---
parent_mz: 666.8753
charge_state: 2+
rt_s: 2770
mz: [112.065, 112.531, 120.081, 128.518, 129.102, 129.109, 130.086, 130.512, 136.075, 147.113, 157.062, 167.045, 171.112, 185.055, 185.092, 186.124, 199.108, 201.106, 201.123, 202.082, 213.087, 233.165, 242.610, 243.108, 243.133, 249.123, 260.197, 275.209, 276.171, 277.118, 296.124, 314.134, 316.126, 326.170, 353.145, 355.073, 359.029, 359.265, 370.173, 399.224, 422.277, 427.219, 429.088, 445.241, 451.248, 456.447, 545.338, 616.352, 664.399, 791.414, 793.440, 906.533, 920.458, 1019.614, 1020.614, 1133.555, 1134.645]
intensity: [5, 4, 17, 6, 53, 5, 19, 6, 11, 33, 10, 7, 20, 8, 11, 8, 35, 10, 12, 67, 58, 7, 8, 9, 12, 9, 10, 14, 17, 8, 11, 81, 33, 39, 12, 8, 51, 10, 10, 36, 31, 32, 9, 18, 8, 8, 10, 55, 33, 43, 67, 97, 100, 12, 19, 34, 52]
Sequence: TPDILEIEFKK (very strong, 99%)
Modified residues: none | Formula: C62H101N13O19 | Share of listed intensity explained: 60% | Organism: Homo sapiens | Measured neutral mass: 1331.736 Da
Fragment assignments: [(906.533, "y(7)"), (314.134, "b(3)"), (793.440, "y(6)"), (213.087, "int(PD)"), (616.352, "y(10)^2+"), (129.102, "y(1)-H2O"), (1134.645, "y(9)"), (326.170, "int(PDI)"), (399.224, "a(4)"), (199.108, "b(2)"), (664.399, "y(5)"), (147.113, "y(1)"), (427.219, "b(4)"), (422.277, "y(3)"), (171.112, "a(2)"), (130.086, "y(1)-NH3"), (276.171, "int(FK)"), (120.081, "imm. F"), (275.209, "y(2)"), (1019.614, "y(8)"), (243.133, "int(LE)"), (185.092, "int(PD-CO)"), (296.124, "b(3)-H2O"), (249.123, "int(EF-CO)"), (277.118, "int(EF)")]

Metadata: Source species: Homo sapiens. Fragment ions were generated by HCD.